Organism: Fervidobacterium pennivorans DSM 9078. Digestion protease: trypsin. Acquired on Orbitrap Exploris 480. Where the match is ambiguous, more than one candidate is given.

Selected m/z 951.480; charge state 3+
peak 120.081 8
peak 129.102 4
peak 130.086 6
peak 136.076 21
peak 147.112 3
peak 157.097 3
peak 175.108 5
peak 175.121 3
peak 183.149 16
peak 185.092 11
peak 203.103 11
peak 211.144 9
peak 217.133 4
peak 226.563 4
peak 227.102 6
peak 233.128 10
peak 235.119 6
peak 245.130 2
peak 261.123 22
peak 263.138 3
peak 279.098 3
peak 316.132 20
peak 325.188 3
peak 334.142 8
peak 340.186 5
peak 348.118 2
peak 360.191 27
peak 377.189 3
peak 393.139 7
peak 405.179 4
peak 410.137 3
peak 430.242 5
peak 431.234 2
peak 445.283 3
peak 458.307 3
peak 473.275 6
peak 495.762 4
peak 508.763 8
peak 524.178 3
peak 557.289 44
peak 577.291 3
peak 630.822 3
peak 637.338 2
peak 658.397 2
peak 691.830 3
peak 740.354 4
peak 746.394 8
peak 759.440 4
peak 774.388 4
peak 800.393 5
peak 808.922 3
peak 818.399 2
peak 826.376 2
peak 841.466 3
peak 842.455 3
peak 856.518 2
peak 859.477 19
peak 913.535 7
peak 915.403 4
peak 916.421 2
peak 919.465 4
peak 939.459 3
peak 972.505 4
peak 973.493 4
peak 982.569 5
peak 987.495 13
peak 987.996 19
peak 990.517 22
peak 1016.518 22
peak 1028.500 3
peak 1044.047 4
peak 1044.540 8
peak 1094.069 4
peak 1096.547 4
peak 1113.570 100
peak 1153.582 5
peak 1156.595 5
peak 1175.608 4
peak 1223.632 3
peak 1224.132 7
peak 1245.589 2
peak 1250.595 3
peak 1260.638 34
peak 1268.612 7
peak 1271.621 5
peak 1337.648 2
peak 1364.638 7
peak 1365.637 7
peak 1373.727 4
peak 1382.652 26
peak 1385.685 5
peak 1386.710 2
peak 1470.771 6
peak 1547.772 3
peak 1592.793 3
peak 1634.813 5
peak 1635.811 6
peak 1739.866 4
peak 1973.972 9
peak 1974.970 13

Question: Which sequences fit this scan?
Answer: HPINLGNIMYDNPIFPPC[Carbamidomethyl]TAEAVLR - very high

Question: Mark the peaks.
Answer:
ion	m/z
imm F	120.081
imm Y	136.076
y1+	175.121
int. PI-CO	183.149
int. PI	211.144
b2+	235.119
int. IM	245.130
int. YD	279.098
int. PIN	325.188
int. YDN	393.139
int. MYD	410.137
b8++	430.242
y4+	458.307
b9++	495.762
y9++	508.763
int. MYDN	524.178
y10++	557.289
b10++	577.291
y11++	630.822
b12++	691.830
b13++	740.354
b7+	746.394
y7+	759.440
b8-H2O+	841.466
b8-NH3+	842.455
b8+	859.477
y8+	919.465
b9-H2O+	972.505
b9-NH3+	973.493
b9+	990.517
y9+	1016.518
y10-NH3+	1096.547
y10+	1113.570
b10+	1153.582
b11-H2O+	1250.595
y11+	1260.638
b11+	1268.612
b12-H2O+	1364.638
b12-H2O+ isotope	1365.637
y12+	1373.727
b12+	1382.652
y13+	1470.771
b14+	1592.793
b15+	1739.866
Looks chimeric with: TTMAPYVLPEISYIDKLDYTQNFK (3+, m/z 950.81): y1+ 147.112, b2+ 203.103, b3+ 334.142, b4+ 405.179, y6+ 800.393, y8+ 1028.500, y9+ 1156.595, y10+ 1271.621, y12+ 1547.772, y13+ 1634.813, y16+ 1973.972